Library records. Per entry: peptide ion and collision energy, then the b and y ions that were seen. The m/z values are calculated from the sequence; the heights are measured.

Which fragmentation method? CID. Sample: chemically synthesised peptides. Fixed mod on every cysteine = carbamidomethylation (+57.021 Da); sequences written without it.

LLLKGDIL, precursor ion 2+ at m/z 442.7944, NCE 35
mass 771.497, height 6, annotation y7 / mass 753.487, height 52, annotation b7 / mass 658.413, height 100, annotation y6 / mass 640.403, height 5, annotation b6 / mass 545.329, height 7, annotation y5 / mass 468.354, height 2, annotation b4 /
mass 417.234, height 2, annotation y4 / mass 386.252, height 12, annotation y7(2+) / mass 377.247, height 3, annotation b7(2+) / mass 340.259, height 3, annotation b3 / mass 245.186, height 2, annotation y2 / mass 227.175, height 35, annotation b2 /
mass 132.102, height 6, annotation y1

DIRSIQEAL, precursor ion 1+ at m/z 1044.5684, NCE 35
mass 929.541, height 100, annotation y8 / mass 913.474, height 5, annotation b8 / mass 842.437, height 11, annotation b7 / mass 816.457, height 7, annotation y7 / mass 713.394, height 1, annotation b6 / mass 385.219, height 1, annotation b3

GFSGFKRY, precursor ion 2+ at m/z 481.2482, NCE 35
mass 780.415, height 3, annotation b7 / mass 757.399, height 43, annotation y6 / mass 670.367, height 29, annotation y5 / mass 613.346, height 11, annotation y4 / mass 496.219, height 2, annotation b5 / mass 466.277, height 16, annotation y3 /
mass 452.737, height 16, annotation y7(2+) / mass 390.711, height 23, annotation b7(2+) / mass 379.203, height 100, annotation y6(2+) / mass 349.151, height 2, annotation b4 / mass 338.182, height 10, annotation y2 / mass 335.687, height 11, annotation y5(2+) /
mass 307.176, height 3, annotation y4(2+) / mass 292.129, height 6, annotation b3 / mass 205.097, height 12, annotation b2 / mass 182.081, height 3, annotation y1

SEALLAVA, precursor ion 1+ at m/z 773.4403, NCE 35
mass 684.393, height 100, annotation b7 / mass 585.324, height 31, annotation b6 / mass 557.366, height 3, annotation y6 / mass 514.287, height 6, annotation b5 / mass 486.329, height 2, annotation y5 / mass 401.203, height 2, annotation b4

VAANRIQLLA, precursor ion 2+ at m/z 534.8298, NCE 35
mass 898.547, height 4, annotation y8 / mass 866.521, height 22, annotation b8 / mass 827.510, height 2, annotation y7 / mass 753.437, height 14, annotation b7 / mass 625.378, height 7, annotation b6 / mass 557.366, height 1, annotation y5 /
mass 512.294, height 4, annotation b5 / mass 490.306, height 100, annotation b9(2+) / mass 449.777, height 2, annotation y8(2+) / mass 444.282, height 4, annotation y4 / mass 433.764, height 26, annotation b8(2+) / mass 377.222, height 2, annotation b7(2+) /
mass 316.223, height 4, annotation y3 / mass 242.150, height 1, annotation b3 / mass 203.139, height 5, annotation y2

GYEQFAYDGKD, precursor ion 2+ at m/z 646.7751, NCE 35
mass 1159.505, height 7, annotation b10 / mass 1072.458, height 18, annotation y9 / mass 1031.411, height 17, annotation b9 / mass 974.389, height 20, annotation b8 / mass 943.416, height 34, annotation y8 / mass 859.362, height 43, annotation b7 /
mass 815.357, height 47, annotation y7 / mass 696.299, height 46, annotation b6 / mass 668.289, height 48, annotation y6 / mass 625.262, height 79, annotation b5 / mass 618.264, height 40, annotation y10(2+) / mass 597.251, height 62, annotation y5 /
mass 580.256, height 100, annotation b10(2+) / mass 536.733, height 22, annotation y9(2+) / mass 478.193, height 17, annotation b4 / mass 472.211, height 7, annotation y8(2+) / mass 434.188, height 46, annotation y4 / mass 408.182, height 5, annotation y7(2+) /
mass 350.135, height 12, annotation b3 / mass 319.161, height 13, annotation y3 / mass 262.140, height 8, annotation y2 / mass 221.092, height 10, annotation b2

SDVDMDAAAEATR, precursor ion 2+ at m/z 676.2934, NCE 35
mass 1177.468, height 21, annotation b12 / mass 1149.521, height 66, annotation y11 / mass 1076.420, height 28, annotation b11 / mass 1050.452, height 69, annotation y10 / mass 1005.383, height 52, annotation b10 / mass 935.425, height 38, annotation y9 /
mass 876.340, height 86, annotation b9 / mass 805.303, height 90, annotation b8 / mass 804.385, height 97, annotation y8 / mass 734.266, height 34, annotation b7 / mass 689.358, height 76, annotation y7 / mass 663.229, height 55, annotation b6 /
mass 632.777, height 34, annotation y12(2+) / mass 618.321, height 97, annotation y6 / mass 575.264, height 79, annotation y11(2+) / mass 548.202, height 52, annotation b5 / mass 547.283, height 100, annotation y5 / mass 525.730, height 17, annotation y10(2+) /
mass 476.246, height 97, annotation y4 / mass 468.216, height 7, annotation y9(2+) / mass 417.162, height 14, annotation b4 / mass 347.204, height 48, annotation y3 / mass 345.182, height 21, annotation y7(2+) / mass 309.664, height 10, annotation y6(2+) /
mass 302.135, height 7, annotation b3 / mass 276.167, height 17, annotation y2 / mass 203.066, height 10, annotation b2

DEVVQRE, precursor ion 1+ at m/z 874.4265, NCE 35
mass 759.400, height 100, annotation y6 / mass 727.373, height 13, annotation b6 / mass 630.357, height 40, annotation y5 / mass 531.289, height 2, annotation y4 / mass 443.214, height 3, annotation b4 / mass 432.220, height 2, annotation y3 /
mass 344.145, height 4, annotation b3

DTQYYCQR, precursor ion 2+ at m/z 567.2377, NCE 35
mass 959.356, height 5, annotation b7 / mass 917.393, height 11, annotation y6 / mass 789.335, height 89, annotation y5 / mass 671.267, height 30, annotation b5 / mass 626.271, height 100, annotation y4 / mass 509.724, height 23, annotation y7(2+) /
mass 508.204, height 35, annotation b4 / mass 463.208, height 61, annotation y3 / mass 459.200, height 83, annotation y6(2+) / mass 395.171, height 10, annotation y5(2+) / mass 345.140, height 13, annotation b3 / mass 313.639, height 4, annotation y4(2+) /
mass 303.178, height 9, annotation y2 / mass 217.082, height 5, annotation b2 / mass 175.119, height 4, annotation y1

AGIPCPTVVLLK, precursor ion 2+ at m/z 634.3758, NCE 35
mass 1026.602, height 12, annotation y9 / mass 769.518, height 3, annotation y7 / mass 570.346, height 3, annotation y10(2+) / mass 513.804, height 100, annotation y9(2+) / mass 242.150, height 2, annotation b3

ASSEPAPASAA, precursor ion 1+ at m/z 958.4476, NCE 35
mass 887.411, height 6, annotation y10 / mass 869.400, height 100, annotation b10 / mass 798.363, height 34, annotation b9 / mass 711.331, height 15, annotation b8 / mass 640.294, height 7, annotation b7 / mass 584.304, height 1, annotation y7 /
mass 543.241, height 42, annotation b6 / mass 487.251, height 4, annotation y6 / mass 472.204, height 7, annotation b5 / mass 416.214, height 37, annotation y5 / mass 375.151, height 2, annotation b4